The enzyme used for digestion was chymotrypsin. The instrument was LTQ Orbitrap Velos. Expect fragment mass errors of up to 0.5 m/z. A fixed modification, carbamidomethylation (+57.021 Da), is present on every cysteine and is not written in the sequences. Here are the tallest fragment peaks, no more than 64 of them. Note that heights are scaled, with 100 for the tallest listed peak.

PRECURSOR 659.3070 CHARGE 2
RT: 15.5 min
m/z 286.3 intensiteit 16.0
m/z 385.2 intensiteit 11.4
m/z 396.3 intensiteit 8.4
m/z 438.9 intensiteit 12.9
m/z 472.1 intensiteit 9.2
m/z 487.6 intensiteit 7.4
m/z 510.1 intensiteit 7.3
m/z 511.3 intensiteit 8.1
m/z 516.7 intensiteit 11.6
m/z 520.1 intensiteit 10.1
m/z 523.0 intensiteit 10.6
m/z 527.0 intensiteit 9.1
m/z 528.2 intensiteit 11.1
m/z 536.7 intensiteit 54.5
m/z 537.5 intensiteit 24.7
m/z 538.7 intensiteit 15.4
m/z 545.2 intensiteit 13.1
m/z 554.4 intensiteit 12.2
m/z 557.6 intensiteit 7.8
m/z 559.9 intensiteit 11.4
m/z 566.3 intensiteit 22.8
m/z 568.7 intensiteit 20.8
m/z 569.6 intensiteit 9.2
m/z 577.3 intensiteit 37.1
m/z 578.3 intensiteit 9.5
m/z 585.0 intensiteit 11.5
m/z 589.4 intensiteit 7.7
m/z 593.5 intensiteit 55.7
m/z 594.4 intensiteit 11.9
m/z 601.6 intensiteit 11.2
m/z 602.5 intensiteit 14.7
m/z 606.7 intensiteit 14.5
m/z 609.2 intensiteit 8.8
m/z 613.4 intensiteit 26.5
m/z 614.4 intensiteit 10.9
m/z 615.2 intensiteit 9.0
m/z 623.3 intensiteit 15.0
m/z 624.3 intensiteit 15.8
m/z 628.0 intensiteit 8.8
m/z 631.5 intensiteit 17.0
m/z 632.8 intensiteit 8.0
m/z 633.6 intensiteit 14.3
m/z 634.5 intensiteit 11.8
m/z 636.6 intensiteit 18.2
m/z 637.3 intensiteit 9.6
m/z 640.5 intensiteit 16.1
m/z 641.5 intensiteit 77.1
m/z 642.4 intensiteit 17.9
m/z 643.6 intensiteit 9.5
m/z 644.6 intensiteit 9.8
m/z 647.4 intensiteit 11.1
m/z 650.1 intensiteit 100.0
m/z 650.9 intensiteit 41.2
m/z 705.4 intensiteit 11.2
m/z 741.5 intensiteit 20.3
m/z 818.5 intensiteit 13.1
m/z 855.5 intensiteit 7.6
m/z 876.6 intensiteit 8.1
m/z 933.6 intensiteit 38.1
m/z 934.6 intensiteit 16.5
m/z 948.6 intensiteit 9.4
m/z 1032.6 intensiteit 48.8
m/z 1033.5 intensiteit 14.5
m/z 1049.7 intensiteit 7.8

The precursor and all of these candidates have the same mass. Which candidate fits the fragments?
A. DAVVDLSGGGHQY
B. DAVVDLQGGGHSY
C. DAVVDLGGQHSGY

The answer is B. Matches among the b and y ions: 11 for A, 16 for B and 12 for C.

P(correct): 99%
What each peak is:
286.3  b3
385.2  b4
557.6  y11-H2O++
566.3  y11++
577.3  y6
578.3  y6 isotope
613.4  b6
614.4  b6 isotope
650.1  parent-H2O++
705.4  y7
741.5  b7
818.5  y8
855.5  b9
933.6  y9
934.6  y9 isotope
1032.6  y10
1033.5  y10 isotope
1049.7  b11